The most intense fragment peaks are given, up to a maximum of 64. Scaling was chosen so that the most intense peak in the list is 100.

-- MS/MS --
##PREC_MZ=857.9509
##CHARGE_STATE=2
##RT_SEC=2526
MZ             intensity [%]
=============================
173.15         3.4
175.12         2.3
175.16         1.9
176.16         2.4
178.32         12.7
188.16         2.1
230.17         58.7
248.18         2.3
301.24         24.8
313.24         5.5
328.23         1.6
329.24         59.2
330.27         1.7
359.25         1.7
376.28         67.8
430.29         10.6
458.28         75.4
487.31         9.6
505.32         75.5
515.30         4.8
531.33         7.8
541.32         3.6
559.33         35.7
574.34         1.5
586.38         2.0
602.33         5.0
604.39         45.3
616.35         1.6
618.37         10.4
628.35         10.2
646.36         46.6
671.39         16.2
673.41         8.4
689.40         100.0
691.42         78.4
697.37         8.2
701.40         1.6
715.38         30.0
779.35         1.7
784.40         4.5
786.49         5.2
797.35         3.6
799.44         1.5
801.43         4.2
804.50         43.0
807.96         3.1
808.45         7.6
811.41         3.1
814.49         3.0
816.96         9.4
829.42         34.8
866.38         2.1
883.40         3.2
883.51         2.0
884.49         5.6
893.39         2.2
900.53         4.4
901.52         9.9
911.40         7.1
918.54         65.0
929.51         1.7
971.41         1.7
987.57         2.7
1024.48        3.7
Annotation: 230.17 = tag ion, 301.24 = a1, 329.24 = b1, 359.25 = y1-17, 376.28 = y1, 430.29 = a2, 458.28 = b2, 487.31 = y2-18, 505.32 = y2, 531.33 = a3, 541.32 = b3-18, 559.33 = b3, 586.38 = y3-18, 604.39 = y3, 618.37 = a4, 628.35 = b4-18, 646.36 = b4, 673.41 = y4-18, 691.42 = y4, 779.35 = b5-18, 786.49 = y5-18, 797.35 = b5, 804.50 = y5, 883.40 = a6, 893.39 = b6-18, 900.53 = y6-18, 901.52 = y6-17, 911.40 = b6, 918.54 = y6, 1024.48 = b7
Best candidate: (tmt)-VETSC(triox)NLSVEK(tmt)
Match probability: 0.90
Modified residues: a TMT 6/10/11-plex tag on the N-terminus, trioxidation on C5 and a TMT 6/10/11-plex tag on K11 | Bond coverage: 10 of 10 | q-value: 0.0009 | Protein match: Titin (Ttn, A2ASS6) | Observed mass: 1713.887 Da | Order not shown by the fragments: none

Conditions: The sample material stems from Mus musculus. Sample conditions: strain: C57BL/6J; material: quadriceps muscle; extract: TiO2 phosphopeptide enrichment (acetyl-lysine flow-through); sex: male; mixed groups: young, aged, aged + Corylin, pooled reference. Digested with trypsin. Measurements were performed with Orbitrap Fusion Lumos as the instrument.